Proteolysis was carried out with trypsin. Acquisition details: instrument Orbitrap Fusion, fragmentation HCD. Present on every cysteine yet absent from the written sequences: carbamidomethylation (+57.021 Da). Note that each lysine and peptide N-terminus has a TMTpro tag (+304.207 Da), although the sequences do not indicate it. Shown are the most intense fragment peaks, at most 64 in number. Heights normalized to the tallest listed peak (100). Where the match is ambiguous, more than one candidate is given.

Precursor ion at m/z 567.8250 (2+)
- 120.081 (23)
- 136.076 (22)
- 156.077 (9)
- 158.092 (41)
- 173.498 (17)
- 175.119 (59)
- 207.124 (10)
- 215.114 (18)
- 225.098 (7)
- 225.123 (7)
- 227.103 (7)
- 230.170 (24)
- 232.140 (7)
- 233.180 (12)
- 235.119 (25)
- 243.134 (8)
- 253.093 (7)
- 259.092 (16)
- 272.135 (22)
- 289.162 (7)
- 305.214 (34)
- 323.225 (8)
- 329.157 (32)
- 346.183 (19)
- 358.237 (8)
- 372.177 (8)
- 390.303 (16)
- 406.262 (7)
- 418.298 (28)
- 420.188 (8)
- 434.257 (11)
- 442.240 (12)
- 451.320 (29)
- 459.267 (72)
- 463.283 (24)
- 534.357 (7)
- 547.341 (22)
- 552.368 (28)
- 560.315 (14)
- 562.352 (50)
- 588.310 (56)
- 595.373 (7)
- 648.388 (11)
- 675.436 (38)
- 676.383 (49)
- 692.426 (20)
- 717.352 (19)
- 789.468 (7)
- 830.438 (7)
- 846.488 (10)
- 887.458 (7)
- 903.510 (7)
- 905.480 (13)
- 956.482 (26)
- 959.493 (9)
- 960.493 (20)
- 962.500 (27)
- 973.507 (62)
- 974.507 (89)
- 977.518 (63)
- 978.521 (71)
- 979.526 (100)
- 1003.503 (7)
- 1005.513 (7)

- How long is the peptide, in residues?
  Number of residues: 8.

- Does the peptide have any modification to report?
  No modifications to list.

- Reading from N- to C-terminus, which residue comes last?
  That is arginine (R).

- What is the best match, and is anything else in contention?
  {"IEELGGGR": "confident"}

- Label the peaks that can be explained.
    459.267 y5
  175.119 y1
  588.310 y6
  676.383 b3
  158.092 y1-NH3
  305.214 tag ion
  329.157 y4-NH3
  418.298 b1
  547.341 b2
  272.135 y3-NH3
  717.352 y7
  346.183 y4
  215.114 y2-NH3
  390.303 a1
  442.240 y5-NH3
  648.388 a3
  846.488 b5
  372.177 int. EEL
  903.510 b6
  289.162 y3
  232.140 y2
  789.468 b4

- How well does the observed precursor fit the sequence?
  Calculation gives m/z 567.8255, hence an error of -1.0 ppm.

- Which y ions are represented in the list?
  y1, y2, y3, y4, y5, y6 and y7.

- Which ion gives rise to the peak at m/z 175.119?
  The peak at m/z 175.119 comes from y1, that is, the last residue (R), charge 1+.